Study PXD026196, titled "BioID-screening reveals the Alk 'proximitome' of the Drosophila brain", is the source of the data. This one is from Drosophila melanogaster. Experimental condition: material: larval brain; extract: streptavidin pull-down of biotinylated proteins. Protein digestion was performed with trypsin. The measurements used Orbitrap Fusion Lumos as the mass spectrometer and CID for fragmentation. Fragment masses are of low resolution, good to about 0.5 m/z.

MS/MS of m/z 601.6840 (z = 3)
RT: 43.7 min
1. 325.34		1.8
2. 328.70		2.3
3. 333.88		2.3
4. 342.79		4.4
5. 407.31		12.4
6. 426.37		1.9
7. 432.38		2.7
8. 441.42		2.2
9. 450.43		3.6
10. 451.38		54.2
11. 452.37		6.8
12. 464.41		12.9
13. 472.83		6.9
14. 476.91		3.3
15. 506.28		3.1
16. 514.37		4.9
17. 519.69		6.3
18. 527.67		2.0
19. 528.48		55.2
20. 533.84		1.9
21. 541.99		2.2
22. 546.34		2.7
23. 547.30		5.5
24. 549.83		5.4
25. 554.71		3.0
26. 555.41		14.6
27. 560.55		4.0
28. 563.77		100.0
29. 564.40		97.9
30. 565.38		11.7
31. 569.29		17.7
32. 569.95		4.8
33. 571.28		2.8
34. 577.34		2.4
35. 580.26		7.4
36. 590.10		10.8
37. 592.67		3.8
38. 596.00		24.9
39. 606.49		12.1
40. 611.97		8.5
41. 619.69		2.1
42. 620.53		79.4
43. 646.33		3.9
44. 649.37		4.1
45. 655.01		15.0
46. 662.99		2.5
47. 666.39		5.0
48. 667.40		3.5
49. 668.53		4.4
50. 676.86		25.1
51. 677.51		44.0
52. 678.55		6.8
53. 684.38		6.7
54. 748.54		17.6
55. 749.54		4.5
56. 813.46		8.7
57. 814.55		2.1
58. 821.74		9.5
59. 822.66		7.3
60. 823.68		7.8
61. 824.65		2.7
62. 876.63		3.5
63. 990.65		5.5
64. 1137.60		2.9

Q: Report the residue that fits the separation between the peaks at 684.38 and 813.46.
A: A difference of 129.08 is observed; it matches glutamate (E), residue mass 129.04.

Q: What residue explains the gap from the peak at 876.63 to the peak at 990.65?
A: The separation is 114.02, consistent with asparagine (N) at residue mass 114.04.

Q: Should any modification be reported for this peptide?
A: Yes. The peptide carries the following: a TMTpro tag on the N-terminus and a TMTpro tag on K10.

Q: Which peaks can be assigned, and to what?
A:
- 563.77: b(7)++
- 564.40: y(2)
- 620.53: b(8)++
- 528.48: b(6)++
- 451.38: y(1)
- 677.51: y(3)
- 676.86: b(9)++
- 596.00: parent-H2O+++
- 748.54: y(4)
- 464.41: b(5)++
- 407.31: b(4)++
- 565.38: y(2) isotope
- 813.46: b(4)
- 452.37: y(1) isotope
- 678.55: y(3) isotope
- 684.38: b(3)
- 547.30: b(2)
- 990.65: y(6)
- 666.39: b(3)-H2O
- 749.54: y(4) isotope
- 342.79: b(3)++
- 560.55: y(7)++
- 876.63: y(5)
- 814.55: b(4) isotope

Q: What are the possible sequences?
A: {"[+304.2071]-NQHENQAILK[+304.2071]": 0.99}

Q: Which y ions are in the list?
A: y1, y2, y3, y4, y5, y6 and y7.

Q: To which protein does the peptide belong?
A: Large ribosomal subunit protein eL33 (RpL35A, Q9VNB9), residues 65 to 74.

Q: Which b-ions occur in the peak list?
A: b2, b3, b4, b5, b6, b7, b8 and b9.

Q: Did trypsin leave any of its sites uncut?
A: No.